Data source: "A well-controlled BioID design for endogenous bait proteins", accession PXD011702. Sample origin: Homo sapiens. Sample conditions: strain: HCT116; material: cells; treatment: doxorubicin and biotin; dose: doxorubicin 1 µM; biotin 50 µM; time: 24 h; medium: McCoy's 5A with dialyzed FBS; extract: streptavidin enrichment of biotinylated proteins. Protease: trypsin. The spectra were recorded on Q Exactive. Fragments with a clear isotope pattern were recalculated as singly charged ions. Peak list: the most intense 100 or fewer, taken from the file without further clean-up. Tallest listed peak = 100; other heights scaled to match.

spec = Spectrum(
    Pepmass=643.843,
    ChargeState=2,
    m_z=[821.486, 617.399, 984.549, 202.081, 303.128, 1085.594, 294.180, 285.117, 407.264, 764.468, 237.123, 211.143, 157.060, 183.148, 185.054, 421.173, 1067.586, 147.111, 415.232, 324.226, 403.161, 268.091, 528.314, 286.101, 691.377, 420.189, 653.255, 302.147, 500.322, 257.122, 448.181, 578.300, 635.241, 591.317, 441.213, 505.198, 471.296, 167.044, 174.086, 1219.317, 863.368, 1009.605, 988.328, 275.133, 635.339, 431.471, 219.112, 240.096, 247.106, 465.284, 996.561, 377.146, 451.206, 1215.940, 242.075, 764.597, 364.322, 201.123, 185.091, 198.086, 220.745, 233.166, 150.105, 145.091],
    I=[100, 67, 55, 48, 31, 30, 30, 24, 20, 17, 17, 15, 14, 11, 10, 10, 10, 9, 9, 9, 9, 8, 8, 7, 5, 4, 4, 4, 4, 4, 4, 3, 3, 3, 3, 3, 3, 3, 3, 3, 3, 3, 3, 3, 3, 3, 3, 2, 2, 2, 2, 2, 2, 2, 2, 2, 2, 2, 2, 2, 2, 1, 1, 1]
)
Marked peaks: y1 +K (147.11), y2 +F (294.18), y3 +I (407.26), y5 +PI (617.40), y6 +F (764.47), y7 +G (821.49), y8 +Y (984.55), y9 +T (1085.59), b2 +SN (202.08), b3 +T (303.13), y9-18 (1067.59), y10-18^2 (591.32), b2-17 (185.05), b3-18 (285.12), b3-17 (286.10), b4-18 (448.18), b5-18 (505.20), b6-17 (653.26), a2 (174.09), a3 (275.13), PI-28 internal (183.15), PI internal (211.14), GFP internal (302.15), PII internal (324.23), GFPI internal (415.23), FPII internal (471.30)
Proposed sequence: SNTYGFPIIFK
Confidence in the match: confident, 99%
Monoisotopic mass: 1285.6707 Da | Explained intensity: 78% | Cleavages seen: 8 of 10 | Protein's organism: Homo sapiens | Neutral mass: 1285.671 Da | Cleavage: one end was not made by the enzyme